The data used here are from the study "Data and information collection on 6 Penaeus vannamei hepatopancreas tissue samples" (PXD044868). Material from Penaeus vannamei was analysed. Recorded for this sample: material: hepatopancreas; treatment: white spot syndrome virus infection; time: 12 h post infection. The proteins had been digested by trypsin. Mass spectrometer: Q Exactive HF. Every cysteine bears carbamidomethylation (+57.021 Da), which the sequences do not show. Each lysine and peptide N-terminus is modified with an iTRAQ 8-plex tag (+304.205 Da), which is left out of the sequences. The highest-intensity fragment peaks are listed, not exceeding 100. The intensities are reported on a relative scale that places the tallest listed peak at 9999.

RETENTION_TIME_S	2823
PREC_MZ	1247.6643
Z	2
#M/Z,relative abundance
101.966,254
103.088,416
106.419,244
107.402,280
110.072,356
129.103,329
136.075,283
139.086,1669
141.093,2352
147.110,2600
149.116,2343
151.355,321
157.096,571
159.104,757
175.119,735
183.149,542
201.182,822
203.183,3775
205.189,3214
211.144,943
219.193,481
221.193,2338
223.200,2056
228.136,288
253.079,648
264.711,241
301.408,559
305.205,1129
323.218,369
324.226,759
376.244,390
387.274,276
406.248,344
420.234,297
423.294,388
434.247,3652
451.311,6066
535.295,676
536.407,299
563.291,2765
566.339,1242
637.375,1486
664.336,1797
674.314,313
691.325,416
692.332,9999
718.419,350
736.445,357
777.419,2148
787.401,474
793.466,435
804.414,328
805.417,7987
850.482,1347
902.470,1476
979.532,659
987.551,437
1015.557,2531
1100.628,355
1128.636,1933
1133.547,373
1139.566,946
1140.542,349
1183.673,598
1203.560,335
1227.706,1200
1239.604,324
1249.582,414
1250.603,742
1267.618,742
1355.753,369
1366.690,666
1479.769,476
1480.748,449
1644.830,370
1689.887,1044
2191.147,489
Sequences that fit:
1. EEELPILVQCEGGVADK (confident, 99%)
Modifications: only the fixed ones; Elemental formula: C94[13C]14H180N26[15N]2O36S; Error: -4.2 ppm; Cleavages seen: 16 of 16; From protein: Integrin alpha 8 (C7M84_014185, A0A3R7QHL0); Cleavage: one end was not made by the enzyme
Peak identities:
157.096,internal GV
183.149,internal LP-CO
211.144,internal LP
324.226,internal LPI
423.294,internal PILV
434.247,b1
451.311,y1
535.295,a2
563.291,b2
566.339,y2
637.375,y3
664.336,a3
674.314,b3-H2O
692.332,b3
736.445,y4
777.419,a4
787.401,b4-H2O
793.466,y5
805.417,b4
850.482,y6
902.470,b5
979.532,y7
987.551,a6
1015.557,b6
1128.636,b7
1139.566,y8
1227.706,b8
1249.582,y9-H2O
1250.603,y9-NH3
1267.618,y9
1355.753,b9
1366.690,y10
1479.769,y11
1644.830,b11
1689.887,y13